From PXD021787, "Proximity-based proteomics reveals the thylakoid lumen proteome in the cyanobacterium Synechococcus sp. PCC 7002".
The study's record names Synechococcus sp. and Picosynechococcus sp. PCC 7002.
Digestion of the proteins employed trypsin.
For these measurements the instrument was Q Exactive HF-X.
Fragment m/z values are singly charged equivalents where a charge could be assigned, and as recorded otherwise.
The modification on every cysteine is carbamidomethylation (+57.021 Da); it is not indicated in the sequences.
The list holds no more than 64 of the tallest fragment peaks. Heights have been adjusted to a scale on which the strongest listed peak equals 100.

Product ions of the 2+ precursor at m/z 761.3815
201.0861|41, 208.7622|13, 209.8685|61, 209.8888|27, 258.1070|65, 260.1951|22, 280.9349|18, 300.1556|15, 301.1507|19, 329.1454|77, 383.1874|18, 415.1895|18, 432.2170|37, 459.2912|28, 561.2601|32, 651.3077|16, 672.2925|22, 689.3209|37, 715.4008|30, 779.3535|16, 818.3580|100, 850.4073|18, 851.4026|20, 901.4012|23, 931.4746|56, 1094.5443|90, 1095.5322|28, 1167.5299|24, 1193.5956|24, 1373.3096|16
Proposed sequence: GAEAVYSEAGQAQIK
Certainty: almost certain, 99%
Modifications: none; Molecular formula: C65H104N18O24; Precursor mass error: +0.9 ppm; Explained intensity: 42%; Backbone bonds with an ion: 7 of 14; Source protein: LL-diaminopimelate aminotransferase (dapL, B1XKF6)
Peak identities:
201.0861|41 = ?, 208.7622|13 = ?, 209.8685|61 = ?, 209.8888|27 = ?, 258.1070|65 = b(3), 260.1951|22 = y(2), 280.9349|18 = ?, 300.1556|15 = internal EAV, 301.1507|19 = a(4), 329.1454|77 = b(4), 383.1874|18 = ?, 415.1895|18 = ?, 432.2170|37 = ?, 459.2912|28 = y(4), 561.2601|32 = ?, 651.3077|16 = ?, 672.2925|22 = ?, 689.3209|37 = ?, 715.4008|30 = y(7), 779.3535|16 = ?, 818.3580|100 = ?, 850.4073|18 = ?, 851.4026|20 = ?, 901.4012|23 = ?, 931.4746|56 = y(9), 1094.5443|90 = y(10), 1095.5322|28 = ?, 1167.5299|24 = ?, 1193.5956|24 = y(11), 1373.3096|16 = ?